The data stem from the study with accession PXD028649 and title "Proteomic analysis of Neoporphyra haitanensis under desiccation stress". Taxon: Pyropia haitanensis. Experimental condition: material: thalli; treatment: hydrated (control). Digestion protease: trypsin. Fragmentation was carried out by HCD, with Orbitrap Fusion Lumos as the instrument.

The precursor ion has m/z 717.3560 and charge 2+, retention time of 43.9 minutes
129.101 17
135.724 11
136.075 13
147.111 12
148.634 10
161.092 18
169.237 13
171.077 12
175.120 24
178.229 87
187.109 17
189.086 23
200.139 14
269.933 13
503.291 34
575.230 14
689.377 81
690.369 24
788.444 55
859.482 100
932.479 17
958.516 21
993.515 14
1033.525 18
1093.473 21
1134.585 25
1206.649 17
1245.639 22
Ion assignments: 175.120 y1 +R | 503.291 y5 | 689.377 y6 +W | 788.444 y7 +V | 859.482 y8 +A | 1245.639 y12 | 189.086 b2 +TS | 575.230 b6 | 171.077 b2-H2O | 161.092 a2
Possible peptides:
1) TSGDDVAVWASGLR [90%]
Modified residues: none
Calculated monoisotopic mass: 1432.6947 Da
Share of listed intensity explained: 51%
From protein: Uncharacterized protein (I4F81_005970, A0ACC3BZW3)
Neutral mass: 1432.697 Da